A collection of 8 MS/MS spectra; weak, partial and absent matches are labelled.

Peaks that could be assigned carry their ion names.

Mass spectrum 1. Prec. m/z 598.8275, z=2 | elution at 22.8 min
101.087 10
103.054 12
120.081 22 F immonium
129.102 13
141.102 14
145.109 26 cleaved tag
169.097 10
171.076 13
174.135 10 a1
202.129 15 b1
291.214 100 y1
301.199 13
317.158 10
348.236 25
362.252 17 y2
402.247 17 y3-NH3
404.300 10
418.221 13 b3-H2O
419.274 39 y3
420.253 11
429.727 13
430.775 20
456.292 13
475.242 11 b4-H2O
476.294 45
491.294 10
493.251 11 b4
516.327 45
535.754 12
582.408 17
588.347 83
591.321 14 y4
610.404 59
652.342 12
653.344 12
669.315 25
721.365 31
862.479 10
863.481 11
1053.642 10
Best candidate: (+144.10)-GFSGLD(+57.02)GAK(+144.10)
Chance of being right: 0.50

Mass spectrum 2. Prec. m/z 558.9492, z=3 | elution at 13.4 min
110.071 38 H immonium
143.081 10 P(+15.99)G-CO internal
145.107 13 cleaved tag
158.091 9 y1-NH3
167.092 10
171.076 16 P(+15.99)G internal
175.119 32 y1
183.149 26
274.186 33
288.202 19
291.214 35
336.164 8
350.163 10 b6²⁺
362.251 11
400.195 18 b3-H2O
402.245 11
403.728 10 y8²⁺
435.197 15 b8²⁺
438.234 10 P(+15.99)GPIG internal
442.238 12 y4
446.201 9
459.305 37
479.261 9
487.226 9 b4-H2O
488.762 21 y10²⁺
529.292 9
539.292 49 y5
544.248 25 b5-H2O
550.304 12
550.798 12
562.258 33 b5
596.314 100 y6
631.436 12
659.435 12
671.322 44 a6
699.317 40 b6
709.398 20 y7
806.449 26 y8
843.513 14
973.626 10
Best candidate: (+144.10)-DGTSGHP(+15.99)GPIGPP(+15.99)GPR
Chance of being right: 0.70

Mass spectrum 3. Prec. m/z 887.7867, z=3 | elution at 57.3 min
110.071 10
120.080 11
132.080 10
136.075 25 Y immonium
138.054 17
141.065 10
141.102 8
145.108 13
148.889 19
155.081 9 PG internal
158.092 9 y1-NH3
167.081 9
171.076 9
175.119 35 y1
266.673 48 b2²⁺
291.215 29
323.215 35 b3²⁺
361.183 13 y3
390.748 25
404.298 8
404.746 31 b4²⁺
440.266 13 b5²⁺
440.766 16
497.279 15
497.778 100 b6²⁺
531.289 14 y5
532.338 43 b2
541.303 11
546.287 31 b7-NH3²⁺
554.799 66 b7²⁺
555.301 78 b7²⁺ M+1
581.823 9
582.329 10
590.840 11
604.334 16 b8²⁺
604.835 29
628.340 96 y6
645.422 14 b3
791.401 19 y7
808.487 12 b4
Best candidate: (+144.10)-K(+144.10)DLYAN(+0.98)NVLSGGTTM(+15.99)YPGIADR
Chance of being right: 0.75
Close rivals: (+144.10)-K(+144.10)DLYANN(+0.98)VLSGGTTM(+15.99)YPGIADR 0.20
The peaks do not settle the modification site.

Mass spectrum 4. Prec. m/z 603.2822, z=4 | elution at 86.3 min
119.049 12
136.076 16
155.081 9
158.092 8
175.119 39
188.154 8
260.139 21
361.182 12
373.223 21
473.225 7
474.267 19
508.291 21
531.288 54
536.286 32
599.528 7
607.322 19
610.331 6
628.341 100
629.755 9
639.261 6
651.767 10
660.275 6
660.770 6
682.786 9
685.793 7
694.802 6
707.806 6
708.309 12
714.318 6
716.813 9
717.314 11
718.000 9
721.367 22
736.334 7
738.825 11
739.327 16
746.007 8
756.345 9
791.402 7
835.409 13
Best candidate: unassigned

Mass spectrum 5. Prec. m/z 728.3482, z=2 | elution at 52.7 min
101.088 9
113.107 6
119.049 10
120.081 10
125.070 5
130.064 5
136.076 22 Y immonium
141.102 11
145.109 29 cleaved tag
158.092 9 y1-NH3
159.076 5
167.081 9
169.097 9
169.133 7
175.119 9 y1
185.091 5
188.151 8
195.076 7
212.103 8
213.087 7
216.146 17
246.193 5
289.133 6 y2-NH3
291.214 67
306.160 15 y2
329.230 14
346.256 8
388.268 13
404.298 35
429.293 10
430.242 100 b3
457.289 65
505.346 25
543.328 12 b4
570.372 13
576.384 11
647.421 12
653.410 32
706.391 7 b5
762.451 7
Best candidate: (+144.10)-LGDLYE(+57.02)EEMR
Chance of being right: 0.25
Close rivals: (+144.10)-LGDLYEE(+57.02)EMR 0.25; (+144.10)-LGDLYEEE(+57.02)MR 0.25
The peaks do not settle the modification site.

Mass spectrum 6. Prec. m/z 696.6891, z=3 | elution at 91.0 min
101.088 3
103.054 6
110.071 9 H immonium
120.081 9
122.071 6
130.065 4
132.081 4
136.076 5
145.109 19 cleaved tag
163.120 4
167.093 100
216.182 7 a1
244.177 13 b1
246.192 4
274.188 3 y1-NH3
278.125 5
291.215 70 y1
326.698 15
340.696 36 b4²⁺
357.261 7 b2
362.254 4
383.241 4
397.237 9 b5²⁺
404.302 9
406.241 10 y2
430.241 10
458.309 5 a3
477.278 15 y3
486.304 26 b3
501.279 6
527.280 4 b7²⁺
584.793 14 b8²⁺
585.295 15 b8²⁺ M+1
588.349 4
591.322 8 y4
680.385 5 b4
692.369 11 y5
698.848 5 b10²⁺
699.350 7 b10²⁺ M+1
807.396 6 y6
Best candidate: (+144.10)-VIEH(+57.02)IMEDLDTNADK(+144.10)
Chance of being right: 0.75

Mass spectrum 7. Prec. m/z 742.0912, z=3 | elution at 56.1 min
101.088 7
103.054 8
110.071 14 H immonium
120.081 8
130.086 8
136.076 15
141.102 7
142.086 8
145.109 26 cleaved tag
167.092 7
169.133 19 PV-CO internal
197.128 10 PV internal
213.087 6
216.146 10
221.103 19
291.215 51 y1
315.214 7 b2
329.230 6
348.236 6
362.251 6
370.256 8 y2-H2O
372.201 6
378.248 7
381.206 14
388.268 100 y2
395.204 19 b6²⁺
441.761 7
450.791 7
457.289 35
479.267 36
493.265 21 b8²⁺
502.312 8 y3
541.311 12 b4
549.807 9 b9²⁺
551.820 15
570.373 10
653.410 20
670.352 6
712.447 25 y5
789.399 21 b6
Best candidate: (+144.10)-VAPEE(-18.01)HPVLLTEAPLNPK(+144.10)
Chance of being right: 0.50

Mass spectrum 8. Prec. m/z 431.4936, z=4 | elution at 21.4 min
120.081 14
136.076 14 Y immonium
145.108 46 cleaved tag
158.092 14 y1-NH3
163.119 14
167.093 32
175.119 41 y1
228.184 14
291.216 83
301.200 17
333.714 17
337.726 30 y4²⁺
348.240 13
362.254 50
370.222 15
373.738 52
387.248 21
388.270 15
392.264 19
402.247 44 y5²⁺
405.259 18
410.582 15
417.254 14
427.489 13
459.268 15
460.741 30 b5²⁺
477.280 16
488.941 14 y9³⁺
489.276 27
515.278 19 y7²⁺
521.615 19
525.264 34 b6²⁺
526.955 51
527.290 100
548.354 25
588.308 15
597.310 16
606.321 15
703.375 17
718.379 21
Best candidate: (+144.10)-NK(+144.10)YED(-18.01)EINK(+144.10)R
Chance of being right: 0.50
Close rivals: (+144.10)-NK(+144.10)YE(-18.01)DEINK(+144.10)R 0.35
The peaks do not settle the modification site.

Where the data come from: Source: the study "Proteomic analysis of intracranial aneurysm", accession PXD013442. Sample origin: Homo sapiens. Conditions of this sample: material: brain vessel tissue; groups in itraq mix: control and three intracranial aneurysm subgroups (pooled). For digestion, trypsin was used. Acquired on LTQ Orbitrap with HCD.